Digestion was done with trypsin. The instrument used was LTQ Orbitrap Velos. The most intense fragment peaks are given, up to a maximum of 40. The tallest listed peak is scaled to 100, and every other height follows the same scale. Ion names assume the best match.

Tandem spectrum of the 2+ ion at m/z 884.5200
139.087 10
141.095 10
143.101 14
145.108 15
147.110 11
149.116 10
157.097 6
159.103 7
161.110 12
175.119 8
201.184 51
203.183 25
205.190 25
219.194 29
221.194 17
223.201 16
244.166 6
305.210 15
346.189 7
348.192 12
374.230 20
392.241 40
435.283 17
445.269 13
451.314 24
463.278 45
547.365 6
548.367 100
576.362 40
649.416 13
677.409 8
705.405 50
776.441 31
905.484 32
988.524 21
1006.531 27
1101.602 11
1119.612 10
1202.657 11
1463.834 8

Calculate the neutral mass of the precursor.
It is 1767.025 Da, since (m/z − 1.00728) × 2 gives that value.

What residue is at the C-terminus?
Lysine, i.e. K.

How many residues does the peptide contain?
Length: 11 residues.

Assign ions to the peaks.
whole tag	305.210
b1	392.241
a2	435.283
b2-18	445.269
y1	451.314
b2	463.278
y2	548.367
b3	576.362
y3	649.416
a4	677.409
b4	705.405
b5	776.441
b6	905.484
b7-18	988.524
b7	1006.531
b8-18	1101.602
b8	1119.612
b9-18	1202.657

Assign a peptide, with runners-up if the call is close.
[iTRAQ8plex]-SALEAETLTPK[iTRAQ8plex]
Confidence in the match: 0.99